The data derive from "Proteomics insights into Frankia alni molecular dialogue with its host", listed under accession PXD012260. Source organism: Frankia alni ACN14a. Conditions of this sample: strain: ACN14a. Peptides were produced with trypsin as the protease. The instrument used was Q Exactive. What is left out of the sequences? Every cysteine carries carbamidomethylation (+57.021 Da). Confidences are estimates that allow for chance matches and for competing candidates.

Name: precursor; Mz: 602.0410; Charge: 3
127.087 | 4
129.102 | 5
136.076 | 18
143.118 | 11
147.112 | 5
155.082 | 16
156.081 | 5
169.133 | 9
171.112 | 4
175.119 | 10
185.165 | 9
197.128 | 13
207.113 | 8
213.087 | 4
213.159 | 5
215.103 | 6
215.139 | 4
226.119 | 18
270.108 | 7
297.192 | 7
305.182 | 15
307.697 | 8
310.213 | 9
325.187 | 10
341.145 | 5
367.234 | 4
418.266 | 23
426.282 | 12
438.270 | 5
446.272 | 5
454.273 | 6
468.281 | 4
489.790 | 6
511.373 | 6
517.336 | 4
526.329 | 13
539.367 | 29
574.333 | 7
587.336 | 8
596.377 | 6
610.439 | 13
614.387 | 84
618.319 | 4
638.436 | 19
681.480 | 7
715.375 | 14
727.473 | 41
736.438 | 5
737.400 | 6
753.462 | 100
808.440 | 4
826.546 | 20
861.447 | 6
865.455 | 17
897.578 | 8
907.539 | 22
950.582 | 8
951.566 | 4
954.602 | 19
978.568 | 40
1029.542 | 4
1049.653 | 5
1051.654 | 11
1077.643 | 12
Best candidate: RLGVLVDPGAVLPVLGTK
Probability correct: 99%
Theoretical neutral mass: 1803.0982 Da; Error: +1.6 ppm; Share of listed intensity explained: 83%; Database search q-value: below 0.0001; Protein match: Aminotransferase (dapC, Q0RCS6); Location: 74-91; Organism: Frankia alni; Residues the ladder does not order: R1-V4, G16-T17
Annotated peaks: 127.087 -> b2-NH3^2+; 129.102 -> y1-H2O; 143.118 -> int LG-CO; 147.112 -> y1; 155.082 -> int PG; 169.133 -> int PV-CO; 171.112 -> int LG; 185.165 -> int VL-CO; 197.128 -> int PV; 213.087 -> int DP; 213.159 -> int VL; 215.103 -> int VD; 226.119 -> int PGA; 270.108 -> int DPG; 305.182 -> y3; 307.697 -> y6^2+; 310.213 -> int VLP; 325.187 -> int PGAV; 341.145 -> int DPGA; 367.234 -> int PVLG; 418.266 -> y4; 426.282 -> b4; 438.270 -> int PGAVL; 454.273 -> b9^2+; 468.281 -> int PVLGT; 489.790 -> b10^2+; 511.373 -> a5; 517.336 -> y5; 526.329 -> y11^2+; 539.367 -> b5; 596.377 -> y6-H2O; 610.439 -> a6; 614.387 -> y6; 638.436 -> b6; 727.473 -> y7; 736.438 -> b7-NH3; 753.462 -> b7; 826.546 -> y8; 897.578 -> y9; 907.539 -> b9; 950.582 -> a10; 954.602 -> y10; 978.568 -> b10; 1049.653 -> a11; 1051.654 -> y11; 1077.643 -> b11
Probable second peptide in the scan: GQTGQQLLIGAYQALSR (3+, m/z 602.00): 175.119 -> y1; 446.272 -> y4; 574.333 -> y5; 737.400 -> y6; 865.455 -> y8